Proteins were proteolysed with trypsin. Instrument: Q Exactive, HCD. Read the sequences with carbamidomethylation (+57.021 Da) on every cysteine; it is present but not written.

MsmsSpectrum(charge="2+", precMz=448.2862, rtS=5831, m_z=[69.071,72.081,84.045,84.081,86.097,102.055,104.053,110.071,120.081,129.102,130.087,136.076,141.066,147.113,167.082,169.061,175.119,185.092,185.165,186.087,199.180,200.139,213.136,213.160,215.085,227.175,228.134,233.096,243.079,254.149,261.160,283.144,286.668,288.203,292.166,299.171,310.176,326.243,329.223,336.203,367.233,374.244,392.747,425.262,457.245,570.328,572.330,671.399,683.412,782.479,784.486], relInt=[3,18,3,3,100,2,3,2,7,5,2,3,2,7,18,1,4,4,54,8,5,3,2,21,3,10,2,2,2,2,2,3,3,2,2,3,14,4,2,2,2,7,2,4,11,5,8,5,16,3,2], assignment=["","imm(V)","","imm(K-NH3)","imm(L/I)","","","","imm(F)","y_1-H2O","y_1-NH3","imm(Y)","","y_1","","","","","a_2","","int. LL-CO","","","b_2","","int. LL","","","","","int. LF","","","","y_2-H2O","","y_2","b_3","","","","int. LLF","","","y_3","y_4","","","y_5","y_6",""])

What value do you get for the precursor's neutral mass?
894.558 Da, where the mass equals 2 times (m/z − 1.00728).

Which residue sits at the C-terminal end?
K (lysine).

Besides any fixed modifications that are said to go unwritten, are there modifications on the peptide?
No, nothing to report.

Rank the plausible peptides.
IVLLFYK
Certainty: high
Probable co-eluting peptide: EMANLLVFHIR/3 at m/z 448.25, with y_1 175.119, y_2 288.203, y_3 425.262, y_4 572.330, y_5 671.399, y_6 784.486